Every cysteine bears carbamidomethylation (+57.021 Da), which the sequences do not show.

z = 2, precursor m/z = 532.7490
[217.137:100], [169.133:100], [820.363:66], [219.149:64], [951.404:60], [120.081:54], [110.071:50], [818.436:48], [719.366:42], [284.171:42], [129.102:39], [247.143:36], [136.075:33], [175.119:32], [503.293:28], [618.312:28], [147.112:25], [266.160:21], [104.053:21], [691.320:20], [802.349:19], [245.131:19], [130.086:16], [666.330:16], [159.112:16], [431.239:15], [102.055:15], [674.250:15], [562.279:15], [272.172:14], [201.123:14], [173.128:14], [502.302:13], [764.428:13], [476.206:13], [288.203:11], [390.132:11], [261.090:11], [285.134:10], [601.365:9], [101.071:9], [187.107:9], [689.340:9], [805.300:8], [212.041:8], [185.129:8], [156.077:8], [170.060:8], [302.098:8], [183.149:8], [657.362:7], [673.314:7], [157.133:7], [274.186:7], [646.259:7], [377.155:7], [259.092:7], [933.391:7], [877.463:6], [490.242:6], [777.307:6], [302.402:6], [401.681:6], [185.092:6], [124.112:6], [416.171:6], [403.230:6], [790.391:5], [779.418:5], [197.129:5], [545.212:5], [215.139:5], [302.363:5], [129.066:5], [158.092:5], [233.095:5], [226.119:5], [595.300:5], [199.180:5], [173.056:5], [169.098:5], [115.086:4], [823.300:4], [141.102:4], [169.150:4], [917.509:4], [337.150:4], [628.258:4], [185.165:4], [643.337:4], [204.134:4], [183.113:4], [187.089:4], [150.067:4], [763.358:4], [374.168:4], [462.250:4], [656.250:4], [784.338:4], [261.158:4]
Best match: IMEEMFHK
How sure: near certain, 99%
Modified residues: none | Elemental formula: C47H73N11O13S2 | Theoretical neutral mass: 1063.4831 Da | Cleavages seen: 7 of 7 | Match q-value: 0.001 | From protein: Voltage-dependent calcium channel subunit alpha-2/delta-3 (Cacna2d3, Q9Z1L5) | Precursor neutral mass: 1063.483 Da
Assignments: 102.055 [imm(E)] | 104.053 [imm(M)] | 110.071 [imm(H)] | 120.081 [imm(F)] | 129.102 [y(1)-H2O] | 130.086 [y(1)-NH3] | 147.112 [y(1)] | 217.137 [a(2)] | 245.131 [b(2)] | 266.160 [y(2)-H2O] | 284.171 [y(2)] | 390.132 [internal-MEE] | 401.681 [y(6)-H2O++] | 416.171 [internal-MFH] | 431.239 [y(3)] | 476.206 [y(7)++] | 545.212 [internal-EMFH] | 562.279 [y(4)] | 673.314 [y(5)-H2O] | 691.320 [y(5)] | 802.349 [y(6)-H2O] | 820.363 [y(6)] | 933.391 [y(7)-H2O] | 951.404 [y(7)]

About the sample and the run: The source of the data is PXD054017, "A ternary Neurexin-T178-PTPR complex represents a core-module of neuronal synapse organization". The study's record names Mus musculus and Rattus norvegicus. Recorded for this sample: material: brain membrane fraction; treatment: none (input membranes); method: Q Exactive HF-X, HCD top25. The proteins had been digested by trypsin. Tandem mass spectra were obtained by HCD.